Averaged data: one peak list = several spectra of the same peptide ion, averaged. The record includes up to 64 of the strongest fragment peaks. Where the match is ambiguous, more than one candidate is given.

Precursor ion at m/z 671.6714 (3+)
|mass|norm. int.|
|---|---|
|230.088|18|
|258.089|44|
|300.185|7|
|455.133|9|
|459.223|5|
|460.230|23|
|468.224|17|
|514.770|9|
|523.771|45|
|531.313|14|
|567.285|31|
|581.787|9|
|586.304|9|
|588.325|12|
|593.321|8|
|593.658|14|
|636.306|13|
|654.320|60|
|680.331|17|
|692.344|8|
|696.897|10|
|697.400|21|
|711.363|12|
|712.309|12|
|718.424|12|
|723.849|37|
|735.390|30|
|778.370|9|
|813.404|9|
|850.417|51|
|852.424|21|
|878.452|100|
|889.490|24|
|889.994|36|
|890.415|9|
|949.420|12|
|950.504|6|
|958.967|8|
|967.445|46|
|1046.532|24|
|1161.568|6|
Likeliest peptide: PC[Carbamidomethyl]PLVSPTDPVDFKPESK 0.99
Monoisotopic mass: 2011.9925 Da
Matched intensity: 74%
Backbone bonds with an ion: 11 of 17
Order taken from the database: P1-C2, P3-L4, P7-T8, P10-V11, P15-E16, S17-K18
Fragment ions: 230.088 is a(2); 258.089 is b(2); 300.185 is LVS internal; 459.223 is PVDF internal; 460.230 is y(4); 468.224 is b(4); 514.770 is y(9)-H2O(2+); 523.771 is y(9)(2+); 567.285 is b(5); 588.325 is y(5); 636.306 is b(6)-H2O; 654.320 is b(6); 680.331 is y(12)(2+); 723.849 is y(13)(2+); 735.390 is y(6); 850.417 is y(7); 852.424 is b(8); 878.452 is y(16)(2+); 890.415 is b(16)(2+); 949.420 is b(9)-H2O; 967.445 is b(9); 1046.532 is y(9); 1161.568 is y(10)

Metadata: Species of origin: Zea mays. Ion dissociation was performed by CID.